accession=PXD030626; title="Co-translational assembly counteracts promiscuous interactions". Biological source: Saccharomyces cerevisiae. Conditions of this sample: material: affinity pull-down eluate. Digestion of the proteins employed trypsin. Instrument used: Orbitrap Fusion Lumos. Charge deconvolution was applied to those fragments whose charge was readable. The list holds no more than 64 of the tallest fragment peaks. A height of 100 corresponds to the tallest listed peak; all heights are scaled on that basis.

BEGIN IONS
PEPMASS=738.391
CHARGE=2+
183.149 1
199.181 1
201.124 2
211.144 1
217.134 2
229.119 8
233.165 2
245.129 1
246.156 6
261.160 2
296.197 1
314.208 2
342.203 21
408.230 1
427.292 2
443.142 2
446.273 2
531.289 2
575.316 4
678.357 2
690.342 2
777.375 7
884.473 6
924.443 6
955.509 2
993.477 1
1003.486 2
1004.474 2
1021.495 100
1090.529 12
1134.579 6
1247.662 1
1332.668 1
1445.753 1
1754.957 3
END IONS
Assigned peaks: y2 (246.16), y4 (446.27), y5 (575.32), y6 (690.34), y7 (777.38), y8 (924.44), y9 (1021.50), y10 (1134.58), y11 (1247.66), b2 (229.12), b3 (342.20), y9-H2O (1003.49), y9-NH3 (1004.47), a2 (201.12), a3 (314.21), int. LP-CO (183.15), int. LP (211.14), int. PF-CO (217.13), int. PF (245.13)
Suggested sequence: LDLLPFSDELSAR (prob. 99%)
PTMs: none
Molecular formula: C66H106N16O22
Monoisotopic mass: 1474.7668 Da
Bonds covered: 9 of 12
Protein's organism: Saccharomyces cerevisiae
Precursor neutral mass: 1474.767 Da
Cleavage: one end was not made by the enzyme